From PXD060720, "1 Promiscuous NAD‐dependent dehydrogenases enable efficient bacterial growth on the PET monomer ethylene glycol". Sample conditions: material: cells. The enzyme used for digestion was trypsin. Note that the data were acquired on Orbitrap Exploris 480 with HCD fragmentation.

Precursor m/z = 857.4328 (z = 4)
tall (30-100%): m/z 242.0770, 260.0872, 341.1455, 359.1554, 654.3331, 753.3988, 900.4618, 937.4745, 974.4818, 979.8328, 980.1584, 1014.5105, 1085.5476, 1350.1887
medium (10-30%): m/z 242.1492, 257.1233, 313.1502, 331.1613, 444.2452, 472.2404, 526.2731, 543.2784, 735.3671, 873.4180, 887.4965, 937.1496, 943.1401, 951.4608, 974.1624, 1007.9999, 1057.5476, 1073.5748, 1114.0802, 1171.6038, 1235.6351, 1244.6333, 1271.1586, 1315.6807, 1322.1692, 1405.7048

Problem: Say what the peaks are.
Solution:
mz,ion
526.2731,y4
654.3331,y5
753.3988,y6
900.4618,y7
1014.5105,y8
1085.5476,y9
543.2784,y9 2+
873.4180,y15 2+
951.4608,y16 2+
1007.9999,y17 2+
1057.5476,y18 2+
1114.0802,y19 2+
1235.6351,y21 2+
1271.1586,y22 2+
1350.1887,y24 2+
943.1401,y25 3+
260.0872,b3
359.1554,b4
472.2404,b5
1171.6038,b22 2+
1405.7048,y25-NH3 2+
242.0770,b3-H2O
341.1455,b4-H2O
974.4818,b19-NH3 2+
331.1613,a4
444.2452,a5
242.1492,internal-IQ
257.1233,internal-QQ

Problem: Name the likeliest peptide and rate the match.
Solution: DGSVIQQGTAQDIVLRPADDYVANFVQHVDR - firm

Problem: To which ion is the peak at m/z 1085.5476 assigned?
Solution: The peak at m/z 1085.5476 is assigned to y9, which represents the last 9 residues (ANFVQHVDR), charge 1+.

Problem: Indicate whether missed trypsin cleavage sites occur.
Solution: None.

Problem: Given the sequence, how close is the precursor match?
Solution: With a calculated m/z of 857.4314, the error comes to +1.7 ppm.